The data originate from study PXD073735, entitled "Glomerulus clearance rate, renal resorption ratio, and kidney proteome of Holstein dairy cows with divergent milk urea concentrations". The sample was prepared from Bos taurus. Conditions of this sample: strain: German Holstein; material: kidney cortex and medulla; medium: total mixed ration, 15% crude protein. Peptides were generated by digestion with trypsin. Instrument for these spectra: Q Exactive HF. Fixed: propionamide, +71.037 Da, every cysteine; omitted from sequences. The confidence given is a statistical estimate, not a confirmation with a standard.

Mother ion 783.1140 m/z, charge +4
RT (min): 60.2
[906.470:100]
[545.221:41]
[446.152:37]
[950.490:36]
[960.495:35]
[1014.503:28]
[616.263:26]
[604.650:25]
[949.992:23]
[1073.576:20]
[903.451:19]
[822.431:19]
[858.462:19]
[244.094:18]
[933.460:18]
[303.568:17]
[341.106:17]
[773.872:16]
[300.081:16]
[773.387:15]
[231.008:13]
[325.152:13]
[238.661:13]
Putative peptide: DSDQVAQGDGEESPAAEEQLLGEQIKEEK, probability 0.90
Modified residues: none
Elemental formula: C128H205N35O56
Theoretical neutral mass: 3128.4269 Da
Mass error: -0.0 ppm
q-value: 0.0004
Precursor neutral mass: 3128.427 Da
Order not shown by the fragments: D1-Q4, Q7-E11, P14-A15, A16-L20, G22-K29
Annotated peaks: y16++ at 906.470; b5+ at 545.221; b4+ at 446.152; y17++ isotope at 950.490; y8+ at 960.495; y18++ at 1014.503; b6+ at 616.263; y16+++ at 604.650; y17++ at 949.992; y9+ at 1073.576; y14++ at 822.431; internal DQ at 244.094; b3-H2O+ at 300.081